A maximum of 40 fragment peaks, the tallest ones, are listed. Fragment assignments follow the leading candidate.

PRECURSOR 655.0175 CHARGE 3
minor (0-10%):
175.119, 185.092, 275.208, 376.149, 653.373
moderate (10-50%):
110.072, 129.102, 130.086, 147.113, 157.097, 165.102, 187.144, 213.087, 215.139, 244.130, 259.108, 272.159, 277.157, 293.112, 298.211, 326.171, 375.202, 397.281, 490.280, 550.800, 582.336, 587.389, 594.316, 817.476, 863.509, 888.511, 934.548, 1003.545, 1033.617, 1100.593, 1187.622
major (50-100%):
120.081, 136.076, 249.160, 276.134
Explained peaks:
  129.102 y1-H2O
  130.086 y1-NH3
  136.076 imm. Y
  147.113 y1
  157.097 internal GV
  185.092 internal SP
  187.144 internal TL-CO
  213.087 internal PD
  215.139 internal TL
  244.130 internal GVS
  249.160 a2
  272.159 internal TLG
  275.208 y2
  277.157 b2
  293.112 internal YE
  550.800 y10++
  587.389 y5
  594.316 y11++
  817.476 y7
  888.511 y8
  1003.545 y9
  1100.593 y10
  1187.622 y11
Suggested sequence: LYETLGVSPDATEAQLKK
Estimated confidence: 99%
Modified residues: none
Formula: C87H143N21O30
Monoisotopic mass: 1962.0310 Da
Mass error: -0.2 ppm
Species: Neurospora crassa
Neutral mass: 1962.031 Da
Residues whose order the peaks leave open: L1-Y2, E3-V7, T12-E13, A14-L16

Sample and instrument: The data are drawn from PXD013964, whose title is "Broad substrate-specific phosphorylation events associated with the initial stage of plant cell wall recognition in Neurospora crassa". Sample origin: Neurospora crassa. Recorded for this sample: strain: FGSC 2489; genotype: wild type; medium: Vogel's salts, pre-grown on 2% sucrose; treatment: glucomannodextrins; dose: 2 mM; time: 2 minute. The protein sample was treated with trypsin for digestion. Measured on Q Exactive.